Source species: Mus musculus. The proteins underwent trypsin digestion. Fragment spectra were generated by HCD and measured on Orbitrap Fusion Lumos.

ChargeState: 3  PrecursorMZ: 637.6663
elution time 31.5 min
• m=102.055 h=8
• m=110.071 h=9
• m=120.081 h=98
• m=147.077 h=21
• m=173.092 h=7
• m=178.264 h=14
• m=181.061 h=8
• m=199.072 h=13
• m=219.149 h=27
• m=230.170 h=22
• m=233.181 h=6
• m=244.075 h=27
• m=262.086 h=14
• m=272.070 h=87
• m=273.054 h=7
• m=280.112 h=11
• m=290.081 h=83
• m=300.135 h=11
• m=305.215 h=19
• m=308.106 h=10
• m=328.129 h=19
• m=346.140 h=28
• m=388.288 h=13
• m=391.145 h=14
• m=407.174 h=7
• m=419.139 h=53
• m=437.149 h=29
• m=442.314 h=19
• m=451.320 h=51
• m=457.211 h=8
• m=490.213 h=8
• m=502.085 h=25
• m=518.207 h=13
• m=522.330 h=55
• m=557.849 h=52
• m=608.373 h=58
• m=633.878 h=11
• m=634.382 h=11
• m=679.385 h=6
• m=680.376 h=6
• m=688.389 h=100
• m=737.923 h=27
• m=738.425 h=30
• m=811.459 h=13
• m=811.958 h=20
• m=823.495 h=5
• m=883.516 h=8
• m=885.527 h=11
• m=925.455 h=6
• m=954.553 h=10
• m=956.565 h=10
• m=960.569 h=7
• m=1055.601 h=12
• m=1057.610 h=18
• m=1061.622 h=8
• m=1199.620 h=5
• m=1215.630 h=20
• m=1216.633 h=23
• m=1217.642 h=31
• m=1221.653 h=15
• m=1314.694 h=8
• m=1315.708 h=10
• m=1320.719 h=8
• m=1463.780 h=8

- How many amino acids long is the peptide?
  It contains 10 residues.

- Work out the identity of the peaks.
  a1 = 102.055; imm F = 120.081; internal TA = 173.092; a2 = 262.086; b2-H2O = 272.070; internal C(cam)F-CO = 280.112; b2 = 290.081; intact tag = 305.215; internal C(cam)F = 308.106; internal C(cam)FV = 407.174; b3-H2O = 419.139; b3 = 437.149; y2++ = 442.314; y1 = 451.320; b4-H2O = 518.207; y3++ = 522.330; y4++ = 557.849; y5++ = 608.373; y6-H2O++ = 679.385; y6++ = 688.389; y7++ = 737.923; y7++ M+1 = 738.425; y8++ = 811.459; y8++ M+1 = 811.958

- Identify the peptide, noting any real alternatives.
  EC(cam)FVC(cam)TAC(cam)K(tmtpro)K(tmtpro)
Confidence: 99%
Alternative assignments: none

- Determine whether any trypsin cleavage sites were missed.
  n = 1; after K9.

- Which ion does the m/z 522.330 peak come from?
  The ion observed at m/z 522.330 is y3++. It represents the last 3 residues (CKK), charge 2+.